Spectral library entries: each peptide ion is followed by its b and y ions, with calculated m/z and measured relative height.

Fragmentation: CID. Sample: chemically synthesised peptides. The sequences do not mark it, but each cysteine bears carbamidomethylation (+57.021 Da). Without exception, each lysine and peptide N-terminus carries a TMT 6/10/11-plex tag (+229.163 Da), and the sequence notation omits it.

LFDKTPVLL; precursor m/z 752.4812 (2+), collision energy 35
• {343.254, 60} b1
• {441.307, 20} y4
• {450.310, 10} y6++
• {481.807, 50} b4++
• {490.323, 30} b2
• {507.823, 50} y7++
• {532.331, 150} b5++
• {542.355, 20} y5
• {580.858, 110} b6++
• {605.350, 340} b3
• {630.392, 999} b7++
• {686.934, 869} b8++
• {899.613, 240} y6
• {962.608, 30} b4
• {1014.640, 30} y7
• {1063.655, 70} b5
• {1161.708, 60} y8

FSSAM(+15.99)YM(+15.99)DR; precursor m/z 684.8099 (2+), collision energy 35
• {290.146, 52} y2
• {377.239, 532} b1
• {437.181, 91} y3
• {464.271, 350} b2
• {551.303, 208} b3
• {600.245, 195} y4
• {622.340, 804} b4
• {747.280, 65} y5
• {769.375, 584} b5
• {818.317, 104} y6
• {905.349, 363} y7
• {932.439, 363} b6
• {992.381, 480} y8
• {1079.474, 221} b7
• {1194.501, 999} b8

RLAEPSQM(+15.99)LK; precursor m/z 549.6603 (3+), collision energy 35
• {350.221, 999} b4++
• {376.276, 500} y1
• {442.264, 333} b6++
• {474.773, 166} y6++
• {489.360, 500} y2
• {506.293, 500} b7++
• {579.811, 166} b8++
• {636.395, 333} y3
• {699.435, 166} b4
• {948.539, 166} y6

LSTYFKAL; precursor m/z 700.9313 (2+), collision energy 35
• {343.254, 290} b1
• {430.286, 170} b2
• {486.292, 20} y6++
• {529.808, 20} y7++
• {531.334, 190} b3
• {560.397, 240} y3
• {599.865, 999} b6++
• {635.384, 869} b7++
• {694.397, 50} b4
• {707.465, 210} y4
• {841.466, 200} b5
• {870.529, 290} y5
• {971.576, 330} y6
• {1058.608, 889} y7

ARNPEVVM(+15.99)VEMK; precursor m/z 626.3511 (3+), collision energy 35
• {286.179, 10} b3++
• {376.276, 40} y1
• {399.227, 40} b5++
• {448.761, 30} b6++
• {498.295, 50} b7++
• {507.316, 60} y2
• {540.803, 20} y7++
• {571.813, 80} b8++
• {605.325, 999} y8++
• {636.359, 40} y3
• {653.851, 40} y9++
• {685.869, 50} b10++
• {735.427, 40} y4
• {751.389, 20} b11++
• {882.463, 10} y5
• {896.515, 10} b6
• {995.584, 20} b7

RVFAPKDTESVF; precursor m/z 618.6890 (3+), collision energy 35
• {316.708, 29} b3++
• {352.187, 29} y3
• {386.271, 57} b1
• {400.753, 228} b5++
• {485.340, 29} b2
• {527.785, 57} y7++
• {579.382, 57} b6++
• {582.277, 57} y5
• {636.895, 999} b7++
• {687.419, 57} b8++
• {703.445, 29} b4
• {751.940, 114} b9++
• {795.456, 400} b10++
• {844.990, 228} b11++

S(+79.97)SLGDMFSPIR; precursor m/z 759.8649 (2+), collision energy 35
• {288.203, 40} y2
• {310.182, 10} y5++
• {385.256, 100} y3
• {397.169, 130} b1
• {433.215, 70} y7++
• {461.726, 20} y8++
• {472.288, 170} y4
• {484.201, 40} b2
• {518.268, 60} y9++
• {561.784, 90} y10++
• {597.285, 160} b3
• {619.356, 160} y5
• {654.306, 140} b4
• {750.397, 999} y6
• {769.333, 290} b5
• {865.424, 120} y7
• {900.374, 90} b6
• {922.445, 250} y8
• {1035.529, 80} y9
• {1047.442, 110} b7
• {1122.561, 220} y10
• {1134.474, 40} b8
• {1231.527, 30} b9
• {1344.611, 110} b10

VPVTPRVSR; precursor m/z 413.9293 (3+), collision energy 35
• {131.579, 34} y2++
• {175.119, 103} y1
• {262.151, 34} y2
• {307.690, 241} y5++
• {329.239, 689} b1
• {361.219, 172} y3
• {407.748, 930} y7++
• {426.291, 69} b2
• {440.284, 138} b6++
• {456.275, 999} y8++
• {525.360, 689} b3
• {533.335, 276} b8++
• {614.373, 34} y5
• {626.407, 172} b4

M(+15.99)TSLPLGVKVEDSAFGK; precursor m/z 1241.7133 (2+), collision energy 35
• {376.276, 40} y1
• {377.206, 10} b1
• {433.297, 80} y2
• {478.253, 20} b2
• {565.285, 50} b3
• {580.366, 70} y3
• {651.403, 30} y4
• {678.369, 170} b4
• {701.431, 50} b9++
• {738.435, 999} y5
• {769.453, 20} y10++
• {775.422, 20} b5
• {797.964, 110} y11++
• {815.486, 20} b11++
• {853.462, 180} y6
• {854.506, 50} y12++
• {873.000, 110} b12++
• {888.506, 100} b6
• {903.032, 430} y13++
• {916.516, 20} b13++
• {945.528, 60} b7
• {959.574, 100} y14++
• {982.504, 100} y7
• {1003.090, 130} y15++
• {1025.568, 20} b15++
• {1044.596, 150} b8
• {1054.079, 140} b16++
• {1081.573, 170} y8
• {1401.854, 130} b9
• {1438.831, 260} y9
• {1500.922, 80} b10
• {1537.899, 40} y10
• {1594.921, 290} y11
• {1629.965, 100} b11
• {1708.005, 60} y12
• {1744.992, 669} b12
• {1805.057, 949} y13
• {1903.061, 50} b14
• {1918.141, 60} y14

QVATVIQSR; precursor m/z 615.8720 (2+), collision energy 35
• {175.119, 40} y1
• {262.151, 40} y2
• {358.229, 769} b1
• {390.210, 60} y3
• {457.297, 460} b2
• {503.294, 140} y4
• {528.334, 320} b3
• {602.362, 110} y5
• {629.382, 280} b4
• {703.410, 300} y6
• {728.450, 669} b5
• {774.447, 859} y7
• {841.534, 529} b6
• {873.515, 999} y8
• {969.593, 250} b7
• {1056.625, 180} b8

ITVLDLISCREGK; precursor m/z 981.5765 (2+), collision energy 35
• {343.254, 100} b1
• {376.276, 80} y1
• {433.297, 130} y2
• {444.302, 150} b2
• {543.370, 210} b3
• {562.340, 100} y3
• {596.339, 380} y8++
• {653.853, 20} y9++
• {656.454, 120} b4
• {700.910, 40} b10++
• {710.395, 10} y10++
• {718.441, 90} y4
• {759.929, 20} y11++
• {765.432, 30} b11++
• {771.481, 999} b5
• {793.942, 20} b12++
• {810.453, 140} y12++
• {878.472, 110} y5
• {884.565, 260} b6
• {965.504, 240} y6
• {997.649, 130} b7
• {1078.588, 190} y7
• {1084.682, 40} b8
• {1191.672, 879} y8
• {1244.712, 10} b9
• {1306.699, 250} y9
• {1400.813, 30} b10
• {1419.783, 190} y10
• {1518.851, 60} y11
• {1529.856, 90} b11
• {1586.877, 40} b12
• {1619.899, 220} y12

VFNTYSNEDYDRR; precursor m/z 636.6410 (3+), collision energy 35
• {223.627, 30} y3++
• {305.159, 999} y4++
• {329.239, 130} b1
• {331.220, 150} y2
• {362.672, 150} y5++
• {427.194, 60} y6++
• {446.247, 30} y3
• {476.307, 160} b2
• {484.215, 100} y7++
• {527.731, 170} y8++
• {590.350, 230} b3
• {609.310, 230} y4
• {659.787, 80} y10++
• {691.398, 549} b4
• {716.808, 80} y11++
• {724.337, 60} y5
• {790.342, 410} y12++
• {853.380, 90} y6
• {854.461, 390} b5
• {867.402, 719} b12++
• {941.493, 150} b6
• {967.423, 20} y7
• {1054.455, 20} y8
• {1055.536, 80} b7
• {1184.578, 150} b8
• {1217.518, 10} y9
• {1299.605, 609} b9
• {1462.669, 10} b10
• {1577.696, 859} b11
• {1579.677, 70} y12

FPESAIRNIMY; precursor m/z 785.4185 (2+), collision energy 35
• {313.122, 20} y2
• {377.239, 420} b1
• {474.291, 10} b2
• {515.798, 160} b7++
• {572.819, 150} b8++
• {597.303, 10} y10++
• {603.334, 170} b3
• {629.361, 260} b9++
• {690.366, 40} b4
• {694.882, 779} b10++
• {696.350, 220} y5
• {761.403, 120} b5
• {809.434, 20} y6
• {874.487, 90} b6
• {880.471, 30} y7
• {967.503, 220} y8
• {1030.588, 30} b7
• {1096.546, 20} y9
• {1193.598, 999} y10
• {1257.715, 20} b9